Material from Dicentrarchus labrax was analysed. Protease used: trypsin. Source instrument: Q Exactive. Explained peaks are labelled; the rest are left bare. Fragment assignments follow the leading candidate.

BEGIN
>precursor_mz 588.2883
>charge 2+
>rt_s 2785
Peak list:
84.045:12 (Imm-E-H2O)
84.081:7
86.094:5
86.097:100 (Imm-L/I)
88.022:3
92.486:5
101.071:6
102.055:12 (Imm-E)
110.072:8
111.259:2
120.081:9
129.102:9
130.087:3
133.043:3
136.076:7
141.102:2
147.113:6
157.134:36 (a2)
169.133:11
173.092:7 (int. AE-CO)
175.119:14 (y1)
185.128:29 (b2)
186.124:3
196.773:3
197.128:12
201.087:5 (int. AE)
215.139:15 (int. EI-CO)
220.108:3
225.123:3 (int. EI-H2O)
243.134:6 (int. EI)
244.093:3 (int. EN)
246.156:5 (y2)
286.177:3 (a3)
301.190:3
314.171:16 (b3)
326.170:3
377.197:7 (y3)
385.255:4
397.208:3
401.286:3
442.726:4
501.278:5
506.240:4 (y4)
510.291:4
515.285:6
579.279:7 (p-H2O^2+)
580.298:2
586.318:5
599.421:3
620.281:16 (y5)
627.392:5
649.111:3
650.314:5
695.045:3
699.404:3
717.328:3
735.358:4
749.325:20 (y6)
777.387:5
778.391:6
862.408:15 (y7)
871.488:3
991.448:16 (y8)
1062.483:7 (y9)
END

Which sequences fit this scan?
IAEIENEMAR
Certainty: high, 99%

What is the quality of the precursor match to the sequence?
Taking 588.2899 as the calculated m/z, the error equals -2.7 ppm.

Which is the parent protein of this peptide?
Developmentally-regulated GTP-binding protein 1 (drg1, A0A8C4H4C9), residues 7 to 16.

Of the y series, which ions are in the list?
y1, y2, y3, y4, y5, y6, y7, y8 and y9.